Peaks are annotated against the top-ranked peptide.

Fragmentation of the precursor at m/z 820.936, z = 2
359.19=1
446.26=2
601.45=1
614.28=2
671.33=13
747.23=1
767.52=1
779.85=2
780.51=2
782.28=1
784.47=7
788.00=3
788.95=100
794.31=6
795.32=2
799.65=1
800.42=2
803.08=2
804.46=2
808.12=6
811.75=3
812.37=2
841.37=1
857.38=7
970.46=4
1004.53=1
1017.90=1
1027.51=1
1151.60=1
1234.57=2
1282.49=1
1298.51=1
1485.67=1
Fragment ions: b5-NH3 (794.31) | b5-NH3 iso1 (795.32)
Likeliest peptide: [TMT6plex]-LM[Oxidation]FSSVNSNLQR (good)
Molecular formula: C67[13C]4H118N19[15N]O22S
Share of listed intensity explained: 4%
Backbone bonds with an ion: 0 of 11
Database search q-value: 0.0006
Protein: E3 ubiquitin-protein ligase MARCHF5 (MARCHF5, Q9NX47)
Residues: 226-237
Observed mass: 1639.857 Da
Order taken from the database: L1-R12

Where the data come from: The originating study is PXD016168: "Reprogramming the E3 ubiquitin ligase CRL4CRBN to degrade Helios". The biological material was derived from Homo sapiens. Experimental condition: run type: fraction series; strain: Jurkat; material: cells; health: T-cell acute lymphoblastic leukemia cell line; time: 4 hours; tmt channels: vehicle (DMSO) x3, ALV1 1 µM, ALV2 1 µM; fraction: 4. Proteins were digested with trypsin. Precursors were fragmented using CID; instrument: Orbitrap Fusion Lumos. Fragment tolerance: 0.5 m/z.